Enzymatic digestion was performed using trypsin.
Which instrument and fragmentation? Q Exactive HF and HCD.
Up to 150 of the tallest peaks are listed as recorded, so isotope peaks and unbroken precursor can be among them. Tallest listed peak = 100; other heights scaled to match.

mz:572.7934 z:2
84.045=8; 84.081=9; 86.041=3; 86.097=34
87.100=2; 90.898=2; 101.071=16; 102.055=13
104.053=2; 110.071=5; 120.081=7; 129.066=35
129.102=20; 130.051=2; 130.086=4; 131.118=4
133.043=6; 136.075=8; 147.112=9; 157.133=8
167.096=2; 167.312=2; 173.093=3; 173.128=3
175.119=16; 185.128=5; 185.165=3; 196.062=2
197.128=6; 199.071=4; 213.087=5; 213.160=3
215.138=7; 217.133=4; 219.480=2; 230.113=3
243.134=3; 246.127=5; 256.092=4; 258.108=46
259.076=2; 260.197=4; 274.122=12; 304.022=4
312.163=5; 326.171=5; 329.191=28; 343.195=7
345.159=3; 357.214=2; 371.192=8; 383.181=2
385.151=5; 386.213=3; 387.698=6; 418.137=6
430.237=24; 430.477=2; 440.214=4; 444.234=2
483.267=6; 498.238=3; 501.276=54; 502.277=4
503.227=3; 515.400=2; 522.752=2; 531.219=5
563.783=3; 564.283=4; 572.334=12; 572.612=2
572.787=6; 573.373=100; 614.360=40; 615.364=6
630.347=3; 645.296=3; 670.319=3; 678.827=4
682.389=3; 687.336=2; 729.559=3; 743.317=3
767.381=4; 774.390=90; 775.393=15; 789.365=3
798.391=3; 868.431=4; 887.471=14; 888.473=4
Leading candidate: GAEIC[Carbamidomethyl]IATPGR
Estimated probability: 99%
Mass error: +1.4 ppm; Bonds covered: 8 of 10; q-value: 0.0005; Residues whose order the peaks leave open: G1-A2, P9-G10
Matched peaks: 175.119 (y1), 329.191 (y3), 430.237 (y4), 501.276 (y5), 614.360 (y6), 774.390 (y7), 387.698 (y7^2+), 887.471 (y8), 444.234 (y8^2+), 129.066 (b2), 258.108 (b3), 371.192 (b4), 531.219 (b5), 312.163 (y3-NH3), 483.267 (y5-H2O), 101.071 (a2), 230.113 (a3), 343.195 (a4), 503.227 (a5), 563.783 (precursor-H2O^2+), 564.283 (precursor-NH3^2+), 572.787 (precursor^2+), 157.133 (internal IA-CO), 173.093 (internal AT), 185.128 (internal IA), 215.138 (internal EI-CO), 243.134 (internal EI), 246.127 (internal IC[Carbamidomethyl]-CO), 274.122 (internal IC[Carbamidomethyl]), 345.159 (internal C[Carbamidomethyl]IA), 84.045 (immonium E-H2O), 86.097 (immonium L/I), 102.055 (immonium E), 133.043 (immonium C(cam)), 87.100 (immonium L/I M+1), 502.277 (y5 M+1), 615.364 (y6 M+1), 775.393 (y7 M+1), 888.473 (y8 M+1)